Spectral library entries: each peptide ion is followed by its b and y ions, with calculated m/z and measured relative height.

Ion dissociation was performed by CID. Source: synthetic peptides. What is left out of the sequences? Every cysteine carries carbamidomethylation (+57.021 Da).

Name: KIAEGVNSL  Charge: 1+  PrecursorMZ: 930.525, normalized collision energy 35
1) 313.223 ... 5 <b3>
2) 333.177 ... 9 <y3>
3) 442.266 ... 37 <b4>
4) 489.267 ... 7 <y5>
5) 499.287 ... 11 <b5>
6) 598.356 ... 100 <b6>
7) 618.309 ... 21 <y6>
8) 689.346 ... 48 <y7>
9) 712.399 ... 48 <b7>
10) 799.431 ... 85 <b8>
11) 802.430 ... 21 <y8>

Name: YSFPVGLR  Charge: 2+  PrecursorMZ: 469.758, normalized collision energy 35
1) 175.119 ... 2 <y1>
2) 251.103 ... 21 <b2>
3) 271.176 ... 5 <y5++>
4) 288.203 ... 1 <y2>
5) 344.711 ... 62 <y6++>
6) 388.227 ... 1 <y7++>
7) 398.171 ... 10 <b3>
8) 444.293 ... 4 <y4>
9) 495.224 ... 1 <b4>
10) 541.346 ... 100 <y5>
11) 594.292 ... 2 <b5>
12) 651.314 ... 1 <b6>
13) 688.414 ... 51 <y6>
14) 764.398 ... 1 <b7>
15) 775.446 ... 7 <y7>

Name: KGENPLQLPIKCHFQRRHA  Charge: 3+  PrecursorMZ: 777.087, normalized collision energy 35
1) 227.114 ... 1 <y2>
2) 263.635 ... 1 <b5++>
3) 270.162 ... 1 <y4++>
4) 315.166 ... 4 <b3>
5) 320.177 ... 1 <b6++>
6) 334.191 ... 1 <y5++>
7) 383.215 ... 1 <y3>
8) 384.206 ... 5 <b7++>
9) 429.209 ... 2 <b4>
10) 476.255 ... 1 <y7++>
11) 489.274 ... 1 <b9++>
12) 526.262 ... 1 <b5>
13) 539.316 ... 1 <y4>
14) 609.864 ... 2 <b11++>
15) 620.317 ... 2 <y9++>
16) 639.346 ... 3 <b6>
17) 676.859 ... 4 <y10++>
18) 725.386 ... 27 <y11++>
19) 758.409 ... 17 <b13++>
20) 767.405 ... 25 <b7>
21) 781.928 ... 5 <y12++>
22) 814.443 ... 1 <y6>
23) 880.489 ... 4 <b8>
24) 902.499 ... 9 <y14++>
25) 951.026 ... 100 <y15++>
26) 951.502 ... 100 <y7>
27) 974.023 ... 7 <b16++>
28) 977.541 ... 1 <b9>
29) 1008.047 ... 30 <y16++>
30) 1052.073 ... 3 <b17++>
31) 1072.568 ... 10 <y17++>
32) 1090.625 ... 1 <b10>
33) 1101.079 ... 21 <y18++>
34) 1111.533 ... 1 <y8>
35) 1120.603 ... 1 <b18++>
36) 1218.720 ... 1 <b11>
37) 1239.628 ... 1 <y9>
38) 1378.751 ... 1 <b12>
39) 1449.764 ... 1 <y11>
40) 1790.937 ... 1 <b15>

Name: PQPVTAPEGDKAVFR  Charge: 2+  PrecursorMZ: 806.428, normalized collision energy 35
1) 226.119 ... 1 <b2>
2) 322.187 ... 1 <y2>
3) 323.171 ... 1 <b3>
4) 421.256 ... 1 <y3>
5) 422.240 ... 3 <b4>
6) 461.243 ... 1 <y8++>
7) 492.293 ... 1 <y4>
8) 509.769 ... 2 <y9++>
9) 523.287 ... 1 <b5>
10) 545.288 ... 1 <y10++>
11) 594.325 ... 4 <b6>
12) 595.812 ... 5 <y11++>
13) 596.304 ... 2 <b12++>
14) 620.388 ... 7 <y5>
15) 645.346 ... 1 <y12++>
16) 645.838 ... 1 <b13++>
17) 691.377 ... 1 <b7>
18) 693.872 ... 100 <y13++>
19) 719.372 ... 1 <b14++>
20) 735.415 ... 1 <y6>
21) 757.902 ... 1 <y14++>
22) 792.436 ... 2 <y7>
23) 820.420 ... 1 <b8>
24) 877.441 ... 1 <b9>
25) 921.479 ... 1 <y8>
26) 992.468 ... 3 <b10>
27) 1018.532 ... 31 <y9>
28) 1089.569 ... 8 <y10>
29) 1120.563 ... 1 <b11>
30) 1190.616 ... 10 <y11>
31) 1191.600 ... 5 <b12>
32) 1289.685 ... 1 <y12>
33) 1290.669 ... 1 <b13>
34) 1386.738 ... 21 <y13>
35) 1437.737 ... 1 <b14>
36) 1514.796 ... 1 <y14>

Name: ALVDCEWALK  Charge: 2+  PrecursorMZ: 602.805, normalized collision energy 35
1) 185.128 ... 15 <b2>
2) 260.197 ... 7 <y2>
3) 284.197 ... 13 <b3>
4) 331.234 ... 13 <y3>
5) 399.224 ... 7 <b4>
6) 403.697 ... 2 <y6++>
7) 461.210 ... 1 <y7++>
8) 510.745 ... 96 <y8++>
9) 517.313 ... 12 <y4>
10) 559.254 ... 4 <b5>
11) 567.287 ... 8 <y9++>
12) 646.356 ... 10 <y5>
13) 688.297 ... 5 <b6>
14) 806.387 ... 30 <y6>
15) 874.376 ... 13 <b7>
16) 921.413 ... 100 <y7>
17) 945.413 ... 10 <b8>
18) 1020.482 ... 85 <y8>
19) 1058.498 ... 23 <b9>
20) 1133.566 ... 1 <y9>

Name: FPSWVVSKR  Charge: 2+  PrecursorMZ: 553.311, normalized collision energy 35
1) 175.119 ... 13 <y1>
2) 245.128 ... 10 <b2>
3) 245.161 ... 10 <y4++>
4) 303.214 ... 14 <y2>
5) 332.160 ... 5 <b3>
6) 387.735 ... 10 <y6++>
7) 390.246 ... 14 <y3>
8) 431.251 ... 35 <y7++>
9) 466.255 ... 3 <b8++>
10) 479.777 ... 100 <y8++>
11) 489.314 ... 32 <y4>
12) 518.240 ... 10 <b4>
13) 588.383 ... 39 <y5>
14) 617.308 ... 7 <b5>
15) 716.377 ... 5 <b6>
16) 774.462 ... 21 <y6>
17) 803.409 ... 10 <b7>
18) 861.494 ... 46 <y7>
19) 931.504 ... 12 <b8>
20) 958.547 ... 3 <y8>

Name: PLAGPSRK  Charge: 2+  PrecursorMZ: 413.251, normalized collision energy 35
1) 147.113 ... 2 <y1>
2) 211.144 ... 32 <b2>
3) 244.153 ... 3 <y4++>
4) 272.664 ... 2 <y5++>
5) 282.181 ... 18 <b3>
6) 303.214 ... 1 <y2>
7) 308.182 ... 17 <y6++>
8) 339.203 ... 7 <b4>
9) 340.198 ... 5 <b7++>
10) 364.724 ... 19 <y7++>
11) 390.246 ... 2 <y3>
12) 436.255 ... 1 <b5>
13) 487.299 ... 23 <y4>
14) 523.287 ... 1 <b6>
15) 544.320 ... 31 <y5>
16) 615.357 ... 100 <y6>
17) 679.389 ... 3 <b7>
18) 728.441 ... 8 <y7>

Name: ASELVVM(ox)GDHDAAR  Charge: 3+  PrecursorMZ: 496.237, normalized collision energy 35
1) 159.076 ... 5 <b2>
2) 159.100 ... 5 <y3++>
3) 175.119 ... 1 <y1>
4) 246.156 ... 1 <y2>
5) 285.143 ... 2 <y5++>
6) 288.119 ... 8 <b3>
7) 317.193 ... 3 <y3>
8) 342.657 ... 2 <y6++>
9) 371.167 ... 27 <y7++>
10) 401.203 ... 20 <b4>
11) 432.220 ... 3 <y4>
12) 444.685 ... 23 <y8++>
13) 494.219 ... 1 <y9++>
14) 500.271 ... 3 <b5>
15) 528.245 ... 1 <b10++>
16) 543.753 ... 66 <y10++>
17) 569.279 ... 4 <y5>
18) 585.758 ... 1 <b11++>
19) 599.340 ... 4 <b6>
20) 600.296 ... 95 <y11++>
21) 621.277 ... 1 <b12++>
22) 656.796 ... 2 <b13++>
23) 664.817 ... 100 <y12++>
24) 684.306 ... 1 <y6>
25) 708.333 ... 12 <y13++>
26) 741.327 ... 11 <y7>
27) 746.375 ... 5 <b7>
28) 803.397 ... 1 <b8>
29) 888.363 ... 1 <y8>
30) 918.424 ... 1 <b9>
31) 987.431 ... 1 <y9>
32) 1086.500 ... 1 <y10>
33) 1199.584 ... 1 <y11>

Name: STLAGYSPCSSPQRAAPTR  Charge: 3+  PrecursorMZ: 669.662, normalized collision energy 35
1) 189.087 ... 1 <b2>
2) 258.150 ... 1 <y5++>
3) 276.167 ... 1 <y2>
4) 302.171 ... 4 <b3>
5) 336.201 ... 1 <y6++>
6) 373.208 ... 9 <b4>
7) 373.219 ... 9 <y3>
8) 400.230 ... 1 <y7++>
9) 430.230 ... 2 <b5>
10) 444.257 ... 1 <y4>
11) 448.757 ... 3 <y8++>
12) 492.273 ... 2 <y9++>
13) 515.294 ... 1 <y5>
14) 535.789 ... 1 <y10++>
15) 593.293 ... 6 <b6>
16) 615.804 ... 3 <y11++>
17) 664.330 ... 15 <y12++>
18) 680.325 ... 2 <b7>
19) 707.846 ... 46 <y13++>
20) 777.378 ... 1 <b8>
21) 789.378 ... 29 <y14++>
22) 817.883 ... 100 <b16++>
23) 817.889 ... 100 <y15++>
24) 853.407 ... 53 <y16++>
25) 866.410 ... 1 <b17++>
26) 896.506 ... 1 <y8>
27) 909.949 ... 13 <y17++>
28) 937.408 ... 1 <b9>
29) 960.473 ... 1 <y18++>
30) 983.538 ... 1 <y9>
31) 1024.440 ... 1 <b10>
32) 1070.570 ... 1 <y10>
33) 1111.472 ... 1 <b11>
34) 1208.525 ... 1 <b12>
35) 1230.601 ... 1 <y11>
36) 1336.584 ... 1 <b13>

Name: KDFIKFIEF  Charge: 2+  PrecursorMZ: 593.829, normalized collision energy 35
1) 166.086 ... 1 <y1>
2) 244.129 ... 27 <b2>
3) 252.644 ... 1 <b4++>
4) 295.129 ... 17 <y2>
5) 342.192 ... 1 <y5++>
6) 390.226 ... 14 <b6++>
7) 391.198 ... 16 <b3>
8) 408.213 ... 5 <y3>
9) 446.768 ... 7 <b7++>
10) 472.268 ... 3 <y7++>
11) 504.282 ... 62 <b4>
12) 511.289 ... 79 <b8++>
13) 555.281 ... 16 <y4>
14) 632.377 ... 44 <b5>
15) 683.376 ... 50 <y5>
16) 779.445 ... 25 <b6>
17) 796.460 ... 22 <y6>
18) 892.529 ... 83 <b7>
19) 943.529 ... 47 <y7>
20) 1021.572 ... 27 <b8>
21) 1058.556 ... 100 <y8>

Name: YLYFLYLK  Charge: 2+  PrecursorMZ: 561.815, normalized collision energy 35
1) 260.197 ... 1 <y2>
2) 268.676 ... 1 <y4++>
3) 277.155 ... 25 <b2>
4) 342.210 ... 1 <y5++>
5) 423.260 ... 6 <y3>
6) 423.742 ... 6 <y6++>
7) 440.218 ... 7 <b3>
8) 480.284 ... 1 <y7++>
9) 536.344 ... 4 <y4>
10) 587.286 ... 1 <b4>
11) 683.413 ... 17 <y5>
12) 700.370 ... 3 <b5>
13) 846.476 ... 100 <y6>
14) 863.434 ... 2 <b6>
15) 959.560 ... 3 <y7>
16) 976.518 ... 3 <b7>

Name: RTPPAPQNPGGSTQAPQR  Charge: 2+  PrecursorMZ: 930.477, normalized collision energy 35
1) 303.178 ... 2 <y2>
2) 355.209 ... 1 <b3>
3) 400.230 ... 10 <y3>
4) 451.228 ... 1 <y9++>
5) 452.262 ... 5 <b4>
6) 471.267 ... 12 <y4>
7) 480.257 ... 1 <b9++>
8) 499.754 ... 1 <y10++>
9) 523.299 ... 18 <b5>
10) 537.278 ... 2 <b11++>
11) 556.776 ... 3 <y11++>
12) 599.326 ... 12 <y5>
13) 620.352 ... 2 <b6>
14) 631.318 ... 4 <b13++>
15) 669.331 ... 5 <y13++>
16) 695.347 ... 3 <b14++>
17) 700.374 ... 10 <y6>
18) 730.866 ... 6 <b15++>
19) 748.410 ... 13 <b7>
20) 753.376 ... 8 <y15++>
21) 779.392 ... 1 <b16++>
22) 787.406 ... 4 <y7>
23) 801.903 ... 100 <y16++>
24) 843.421 ... 5 <b17++>
25) 844.427 ... 14 <y8>
26) 852.427 ... 10 <y17++>
27) 862.453 ... 48 <b8>
28) 901.449 ... 11 <y9>
29) 959.506 ... 2 <b9>
30) 998.501 ... 55 <y10>
31) 1016.527 ... 5 <b10>
32) 1073.549 ... 5 <b11>
33) 1112.544 ... 13 <y11>
34) 1160.581 ... 6 <b12>
35) 1240.603 ... 1 <y12>
36) 1261.628 ... 8 <b13>
37) 1337.656 ... 31 <y13>
38) 1389.687 ... 29 <b14>
39) 1408.693 ... 10 <y14>
40) 1460.724 ... 57 <b15>
41) 1505.745 ... 12 <y15>
42) 1557.777 ... 1 <b16>
43) 1602.798 ... 79 <y16>
44) 1685.835 ... 18 <b17>
45) 1703.846 ... 28 <y17>

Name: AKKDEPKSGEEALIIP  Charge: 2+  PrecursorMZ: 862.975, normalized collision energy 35
1) 328.234 ... 1 <b3>
2) 342.239 ... 1 <y3>
3) 443.261 ... 1 <b4>
4) 455.323 ... 1 <y4>
5) 471.256 ... 1 <b9++>
6) 526.360 ... 1 <y5>
7) 572.304 ... 1 <b5>
8) 577.327 ... 1 <y11++>
9) 600.299 ... 3 <b11++>
10) 635.817 ... 1 <b12++>
11) 641.848 ... 1 <y12++>
12) 655.403 ... 1 <y6>
13) 669.357 ... 1 <b6>
14) 692.359 ... 2 <b13++>
15) 699.362 ... 1 <y13++>
16) 748.901 ... 12 <b14++>
17) 763.409 ... 1 <y14++>
18) 797.452 ... 1 <b7>
19) 805.443 ... 100 <b15++>
20) 827.457 ... 1 <y15++>
21) 841.467 ... 1 <y8>
22) 884.484 ... 1 <b8>
23) 928.499 ... 1 <y9>
24) 941.505 ... 1 <b9>
25) 1056.594 ... 1 <y10>
26) 1070.548 ... 1 <b10>
27) 1153.646 ... 1 <y11>
28) 1199.590 ... 1 <b11>
29) 1270.627 ... 1 <b12>
30) 1282.689 ... 1 <y12>
31) 1383.711 ... 1 <b13>
32) 1397.716 ... 1 <y13>
33) 1496.796 ... 1 <b14>
34) 1525.811 ... 1 <y14>
35) 1609.880 ... 1 <b15>